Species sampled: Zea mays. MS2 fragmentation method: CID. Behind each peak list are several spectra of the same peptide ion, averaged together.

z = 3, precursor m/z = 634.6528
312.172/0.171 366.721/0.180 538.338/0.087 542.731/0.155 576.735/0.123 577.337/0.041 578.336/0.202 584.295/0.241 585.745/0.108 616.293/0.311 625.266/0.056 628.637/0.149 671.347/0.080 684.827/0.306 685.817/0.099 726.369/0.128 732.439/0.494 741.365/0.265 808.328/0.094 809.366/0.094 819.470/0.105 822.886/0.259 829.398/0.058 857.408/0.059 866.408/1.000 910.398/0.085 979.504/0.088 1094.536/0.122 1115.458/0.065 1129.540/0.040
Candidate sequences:
  GLSYLHHDC(cam)SPPILHR, 99%
PTMs: carbamidomethylation on C9
Chemical formula: C84H128N26O23S
Calculated mass: 1900.9366 Da
Share of listed intensity explained: 75%
Cleavages seen: 11 of 15
Order not fixed by the main ion series: G1-L2, H15-R16
Fragment assignments: {"y2": 312.172, "y6 2+": 366.721, "y4": 538.338, "b10-H2O 2+": 576.735, "b10 2+": 585.745, "y10 2+": 616.293, "b11-H2O 2+": 625.266, "prec-H2O 3+": 628.637, "b6": 671.347, "y11 2+": 684.827, "y6": 732.439, "y12 2+": 741.365, "y7": 819.470, "y13 2+": 822.886, "y14-H2O 2+": 857.408, "y14 2+": 866.408, "y8": 979.504, "y9": 1094.536}